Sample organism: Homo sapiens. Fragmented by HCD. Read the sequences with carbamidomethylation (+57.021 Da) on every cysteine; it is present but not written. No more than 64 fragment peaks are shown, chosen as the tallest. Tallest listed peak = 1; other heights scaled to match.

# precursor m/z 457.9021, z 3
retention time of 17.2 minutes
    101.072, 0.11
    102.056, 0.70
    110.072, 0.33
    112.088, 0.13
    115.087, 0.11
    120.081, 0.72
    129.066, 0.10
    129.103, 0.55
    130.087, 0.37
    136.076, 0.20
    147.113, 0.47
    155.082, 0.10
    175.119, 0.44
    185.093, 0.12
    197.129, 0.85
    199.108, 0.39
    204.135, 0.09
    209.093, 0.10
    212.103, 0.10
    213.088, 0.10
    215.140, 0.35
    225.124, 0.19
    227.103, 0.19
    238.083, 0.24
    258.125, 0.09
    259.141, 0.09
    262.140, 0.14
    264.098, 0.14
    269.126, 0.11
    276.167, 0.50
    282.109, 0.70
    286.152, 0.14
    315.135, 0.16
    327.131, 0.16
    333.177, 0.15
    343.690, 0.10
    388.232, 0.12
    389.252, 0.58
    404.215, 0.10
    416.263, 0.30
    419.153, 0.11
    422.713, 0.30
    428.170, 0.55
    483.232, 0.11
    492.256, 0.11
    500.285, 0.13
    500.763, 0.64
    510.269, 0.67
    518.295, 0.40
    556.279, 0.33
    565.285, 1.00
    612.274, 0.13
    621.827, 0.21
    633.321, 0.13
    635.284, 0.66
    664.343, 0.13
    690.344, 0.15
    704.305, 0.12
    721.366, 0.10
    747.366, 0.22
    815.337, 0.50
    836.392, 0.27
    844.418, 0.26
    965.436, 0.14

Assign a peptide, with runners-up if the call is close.
ELERPGGN(+0.98)EITR, 0.99

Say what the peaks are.
a1 (102.06); immonium R-17 (112.09); int PG (155.08); y1 (175.12); int PGG (212.10); a2 (215.14); b2-18 (225.12); y2-17 (259.14); y2 (276.17); int ER (286.15); int PGGN(+0.98) (327.13); y3 (389.25); y8^2 (422.71); y4-18 (500.29); y9^2 (500.76); b4-18 (510.27); y4 (518.30); y10-18^2 (556.28); y10^2 (565.29); y11^2 (621.83); y5 (633.32); b6-18 (664.34); y6 (690.34); b7-18 (721.37); y7 (747.37); b8-18 (836.39); y8 (844.42); b9-18 (965.44)

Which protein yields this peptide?
Fibrinogen alpha chain (FGA, P02671), residues 260 to 271.

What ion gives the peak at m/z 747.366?
The m/z 747.366 peak is y7, meaning the last 7 residues (GGNEITR), charge 1+.

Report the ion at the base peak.
m/z 565.285 is y10^2: the last 10 residues (ERPGGNEITR), charge 2+.